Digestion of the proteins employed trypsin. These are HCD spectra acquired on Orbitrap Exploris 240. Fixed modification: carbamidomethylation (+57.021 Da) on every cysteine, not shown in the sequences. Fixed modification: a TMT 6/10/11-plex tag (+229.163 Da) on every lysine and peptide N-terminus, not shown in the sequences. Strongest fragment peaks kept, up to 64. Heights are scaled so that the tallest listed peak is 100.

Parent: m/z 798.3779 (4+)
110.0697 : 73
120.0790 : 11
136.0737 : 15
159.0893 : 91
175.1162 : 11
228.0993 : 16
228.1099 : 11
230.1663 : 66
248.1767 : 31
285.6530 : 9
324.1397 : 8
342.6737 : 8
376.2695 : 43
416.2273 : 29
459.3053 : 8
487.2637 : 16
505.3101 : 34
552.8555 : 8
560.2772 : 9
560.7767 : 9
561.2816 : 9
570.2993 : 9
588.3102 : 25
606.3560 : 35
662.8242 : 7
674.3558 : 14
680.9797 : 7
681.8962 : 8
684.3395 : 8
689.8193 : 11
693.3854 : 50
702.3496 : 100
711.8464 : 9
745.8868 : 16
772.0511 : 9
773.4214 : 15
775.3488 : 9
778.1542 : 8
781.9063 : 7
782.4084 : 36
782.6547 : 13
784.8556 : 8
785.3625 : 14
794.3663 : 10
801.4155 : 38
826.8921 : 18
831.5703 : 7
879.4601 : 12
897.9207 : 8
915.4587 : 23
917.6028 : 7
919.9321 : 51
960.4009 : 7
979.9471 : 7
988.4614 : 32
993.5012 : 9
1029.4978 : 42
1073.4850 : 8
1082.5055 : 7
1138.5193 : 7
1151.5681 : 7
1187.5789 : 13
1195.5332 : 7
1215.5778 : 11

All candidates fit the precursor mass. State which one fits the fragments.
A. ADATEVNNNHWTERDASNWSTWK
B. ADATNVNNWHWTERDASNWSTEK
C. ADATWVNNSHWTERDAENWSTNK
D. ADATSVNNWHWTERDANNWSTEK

The peptide is ADATNVNNWHWTERDASNWSTEK (B).

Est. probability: 99%
Peak annotations:
376.2695	y1
505.3101	y2
606.3560	y3
693.3854	y4
879.4601	y5
993.5012	y6
1151.5681	y8
711.8464	y10^2+
826.8921	y12^2+
919.9321	y13^2+
988.4614	y14^2+
1138.5193	y16^2+
1195.5332	y17^2+
416.2273	b2
487.2637	b3
588.3102	b4
702.3496	b5
801.4155	b6
915.4587	b7
1029.4978	b8
1215.5778	b9
979.9471	y14-NH3^2+
570.2993	b4-H2O
684.3395	b5-H2O
674.3558	a5
773.4214	a6
1187.5789	a9
324.1397	internal WH
110.0697	H immonium
159.0893	W immonium
230.1663	whole tag